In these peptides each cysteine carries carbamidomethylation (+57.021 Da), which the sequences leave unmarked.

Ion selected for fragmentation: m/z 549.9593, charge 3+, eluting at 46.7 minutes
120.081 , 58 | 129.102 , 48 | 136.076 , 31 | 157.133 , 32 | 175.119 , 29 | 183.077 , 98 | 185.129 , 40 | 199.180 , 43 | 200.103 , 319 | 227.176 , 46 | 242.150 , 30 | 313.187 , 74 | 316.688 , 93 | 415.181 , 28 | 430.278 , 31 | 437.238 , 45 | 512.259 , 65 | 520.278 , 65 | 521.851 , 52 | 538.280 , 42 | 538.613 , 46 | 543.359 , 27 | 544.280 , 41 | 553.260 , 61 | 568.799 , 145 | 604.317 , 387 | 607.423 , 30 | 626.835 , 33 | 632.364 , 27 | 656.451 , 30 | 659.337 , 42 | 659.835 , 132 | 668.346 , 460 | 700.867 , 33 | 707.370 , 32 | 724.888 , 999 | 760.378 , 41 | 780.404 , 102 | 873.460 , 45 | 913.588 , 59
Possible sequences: {"AQLQALFEDVRAMR": 0.99}
Mods: none; Chemical formula: C71H118N22O21S; Monoisotopic mass: 1646.8563 Da; Error: -0.1 ppm; Cleavages seen: 7 of 13; Measured neutral mass: 1646.856 Da
Marked peaks: 175.119 (y1) | 632.364 (y5) | 316.688 (y5^2) | 512.259 (y8^2) | 568.799 (y9^2) | 604.317 (y10^2) | 668.346 (y11^2) | 724.888 (y12^2) | 200.103 (b2) | 313.187 (b3) | 659.337 (y11-18^2) | 659.835 (y11-17^2) | 780.404 (y13-17^2) | 183.077 (b2-17) | 544.280 (parent-17^3) | 157.133 (internal-AL-28) | 185.129 (internal-AL) | 242.150 (internal-QL) | 120.081 (F immonium)

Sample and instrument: The sample: run type: standard. The experiment used HCD for fragmentation. Sample: chemically synthesised peptides.